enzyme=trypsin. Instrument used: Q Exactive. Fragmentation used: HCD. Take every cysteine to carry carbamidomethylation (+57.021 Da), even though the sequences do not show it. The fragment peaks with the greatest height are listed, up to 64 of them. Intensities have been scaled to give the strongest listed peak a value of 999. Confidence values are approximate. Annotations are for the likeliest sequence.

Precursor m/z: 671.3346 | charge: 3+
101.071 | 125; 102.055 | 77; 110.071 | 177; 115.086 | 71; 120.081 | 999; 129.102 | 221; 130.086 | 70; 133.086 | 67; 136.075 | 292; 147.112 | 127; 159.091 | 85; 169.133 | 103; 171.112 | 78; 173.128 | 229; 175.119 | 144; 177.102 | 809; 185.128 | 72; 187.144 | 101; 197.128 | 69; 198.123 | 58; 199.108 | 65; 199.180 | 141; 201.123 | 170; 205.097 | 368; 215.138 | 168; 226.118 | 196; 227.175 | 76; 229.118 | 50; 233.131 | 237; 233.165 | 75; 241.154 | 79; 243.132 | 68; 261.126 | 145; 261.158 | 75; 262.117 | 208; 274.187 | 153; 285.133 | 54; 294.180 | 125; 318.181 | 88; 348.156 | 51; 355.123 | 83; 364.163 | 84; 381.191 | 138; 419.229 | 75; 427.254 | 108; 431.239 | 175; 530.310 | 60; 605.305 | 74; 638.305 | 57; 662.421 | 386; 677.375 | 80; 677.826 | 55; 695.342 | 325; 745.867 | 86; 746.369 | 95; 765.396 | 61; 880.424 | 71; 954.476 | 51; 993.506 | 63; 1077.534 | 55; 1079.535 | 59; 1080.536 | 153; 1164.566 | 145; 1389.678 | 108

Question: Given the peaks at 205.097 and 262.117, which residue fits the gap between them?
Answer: The gap amounts to 57.020; the matching residue is glycine (G) at residue mass 57.021.

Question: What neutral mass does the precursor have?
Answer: From (m/z − 1.00728) × 3 we get 2010.982 Da.

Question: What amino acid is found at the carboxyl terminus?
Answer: K, lysine.

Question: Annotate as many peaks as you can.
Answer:
- y(1), 147.112
- y(2), 294.180
- y(3), 431.239
- y(4), 530.310
- y(5), 677.375
- y(9), 1077.534
- y(10), 1164.566
- y(12), 1389.678
- y(12)^2+, 695.342
- y(13)^2+, 745.867
- b(2), 205.097
- b(3), 262.117
- y(1)-H2O, 129.102
- y(1)-NH3, 130.086
- y(11)-NH3^2+, 638.305
- b(6)-H2O, 605.305
- a(2), 177.102
- internal-TP-CO, 171.112
- internal-IT-CO, 187.144
- internal-IT-H2O, 197.128
- internal-PQ-CO, 198.123
- internal-TP, 199.108
- internal-DL-CO, 201.123
- internal-IT, 215.138
- internal-PQ, 226.118
- internal-DL, 229.118
- internal-FI-CO, 233.165
- internal-FI, 261.158
- internal-HF, 285.133
- internal-GFI, 318.181
- internal-GFIT, 419.229
- immonium Q, 101.071
- immonium H, 110.071
- immonium F, 120.081
- y(13)^2+ isotope, 746.369

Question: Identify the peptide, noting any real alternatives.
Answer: GFGFITPQSGDDLFVHFK
P(correct): 0.99

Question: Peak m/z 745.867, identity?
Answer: The ion observed at m/z 745.867 is y(13)^2+. It represents the last 13 residues (TPQSGDDLFVHFK), charge 2+.

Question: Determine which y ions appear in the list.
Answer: y1, y2, y3, y4, y5, y9, y10, y12 and y13.